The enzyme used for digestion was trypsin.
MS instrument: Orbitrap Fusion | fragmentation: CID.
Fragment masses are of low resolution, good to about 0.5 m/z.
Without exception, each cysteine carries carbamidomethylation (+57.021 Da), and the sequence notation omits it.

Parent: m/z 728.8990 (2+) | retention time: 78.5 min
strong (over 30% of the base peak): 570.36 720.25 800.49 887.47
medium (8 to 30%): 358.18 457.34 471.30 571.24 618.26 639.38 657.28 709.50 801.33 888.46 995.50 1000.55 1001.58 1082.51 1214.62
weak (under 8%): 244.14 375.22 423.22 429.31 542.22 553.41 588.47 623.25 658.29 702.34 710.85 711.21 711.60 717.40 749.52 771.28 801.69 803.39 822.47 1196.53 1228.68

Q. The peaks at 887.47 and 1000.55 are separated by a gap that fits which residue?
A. The gap amounts to 113.08; the matching residue is leucine or isoleucine (L/I) at residue mass 113.08.

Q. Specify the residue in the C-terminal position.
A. Arginine, written R.

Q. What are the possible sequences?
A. VEEVLSPSQLTVR
Est. probability: 99%

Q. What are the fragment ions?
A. {"b3": 358.18, "y3": 375.22, "a4": 429.31, "b4": 457.34, "y4-NH3": 471.30, "a5": 542.22, "b5": 570.36, "b5 iso1": 571.24, "b6-H2O": 639.38, "b6": 657.28, "b6 iso1": 658.29, "parent-H2O^2+": 720.25, "y7": 800.49, "y7 iso1": 801.33, "y8": 887.47, "y8 iso1": 888.46, "y9": 1000.55, "y9 iso1": 1001.58, "b10": 1082.51, "y11": 1228.68}

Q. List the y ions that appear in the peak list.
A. y3, y7, y8, y9 and y11.

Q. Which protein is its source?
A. NADH dehydrogenase (AB1Y20_017189, A0AB34ICW0), residues 314 to 326.